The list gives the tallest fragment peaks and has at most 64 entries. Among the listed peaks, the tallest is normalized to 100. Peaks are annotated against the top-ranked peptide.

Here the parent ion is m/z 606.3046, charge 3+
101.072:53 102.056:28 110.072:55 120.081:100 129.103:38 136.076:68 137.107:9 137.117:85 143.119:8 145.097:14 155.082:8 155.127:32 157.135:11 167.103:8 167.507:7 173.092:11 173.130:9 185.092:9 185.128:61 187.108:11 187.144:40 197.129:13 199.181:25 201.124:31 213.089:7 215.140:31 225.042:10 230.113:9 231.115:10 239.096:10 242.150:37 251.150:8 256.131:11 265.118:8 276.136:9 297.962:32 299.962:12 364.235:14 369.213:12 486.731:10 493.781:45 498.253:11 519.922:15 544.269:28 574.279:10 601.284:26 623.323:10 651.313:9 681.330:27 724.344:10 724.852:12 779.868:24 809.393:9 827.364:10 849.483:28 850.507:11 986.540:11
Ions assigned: y1 = 185.128; y5 = 544.269; y6 = 681.330; y7 = 809.393; y8++ = 486.731; y10++ = 601.284; b3 = 242.150; b13++ = 724.344; y13-NH3++ = 779.868; a2 = 101.072; int. VT-CO = 173.130; int. VT = 201.124; int. TQ = 230.113; int. QF = 276.136; imm H = 110.072; imm F = 120.081; imm Y = 136.076; b13++ iso1 = 724.852
Putative peptide: GAIQFVTQYQHSSGQR[+10.0083]
Confidence: 0.99
Competing matches: none
Calculated monoisotopic mass: 1815.8892 Da
Precursor error: +1.5 ppm
Explained intensity: 46%
Cleavages seen: 8 of 15
Protein match: Protein transport protein Sec23A (SEC23A, Q15436)
Position in protein: 477-492
Neutral mass: 1815.892 Da

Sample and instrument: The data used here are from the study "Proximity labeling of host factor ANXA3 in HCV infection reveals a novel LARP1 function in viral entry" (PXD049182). Recorded for this sample: organism: Homo sapiens; hepatitis C virus; strain: Huh7.5; material: cell lysate streptavidin pull-down; extract: biotinylated proteins, streptavidin enrichment, in-gel trypsin digest. The protease used was trypsin. MS/MS on Q Exactive, fragmentation by HCD.